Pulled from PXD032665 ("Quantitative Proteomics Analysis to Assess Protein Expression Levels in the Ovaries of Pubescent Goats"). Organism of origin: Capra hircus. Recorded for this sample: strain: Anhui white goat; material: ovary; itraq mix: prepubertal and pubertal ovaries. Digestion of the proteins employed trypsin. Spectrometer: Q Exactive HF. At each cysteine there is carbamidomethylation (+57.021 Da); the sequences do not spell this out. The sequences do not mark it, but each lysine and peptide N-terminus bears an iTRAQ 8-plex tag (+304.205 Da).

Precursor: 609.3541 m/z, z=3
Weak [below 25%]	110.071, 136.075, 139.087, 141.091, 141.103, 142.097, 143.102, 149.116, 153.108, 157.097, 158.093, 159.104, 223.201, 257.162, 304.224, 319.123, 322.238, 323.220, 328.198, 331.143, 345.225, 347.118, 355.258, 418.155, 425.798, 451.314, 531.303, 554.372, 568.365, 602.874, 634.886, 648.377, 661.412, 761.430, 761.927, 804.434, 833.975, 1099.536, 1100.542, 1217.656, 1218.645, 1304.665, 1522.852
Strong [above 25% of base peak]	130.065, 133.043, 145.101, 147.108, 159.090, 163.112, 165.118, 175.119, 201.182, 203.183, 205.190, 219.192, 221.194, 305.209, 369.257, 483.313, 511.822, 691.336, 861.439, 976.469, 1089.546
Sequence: KLDGICWAVR
ID confidence: 0.99
Chemical formula: C68[13C]14H136N22[15N]2O20S; Precursor mass error: -4.9 ppm; Matched intensity: 44%; Bond coverage: 8 of 9; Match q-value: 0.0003; Measured neutral mass: 1825.040 Da
Peak identities:
y1 175.12
y3 345.23
y4 531.30
y5 691.34
y6 804.43
y7 861.44
y8 976.47
y9 1089.55
b1++ 369.26
b2++ 425.80
b3++ 483.31
b4++ 511.82
b5++ 568.37
b6++ 648.38
y1-NH3 158.09
y2-NH3 257.16
y3-NH3 328.20
internal GIC 331.14
internal CWA 418.16
immonium C(cam) 133.04
immonium W 159.09
whole tag 305.21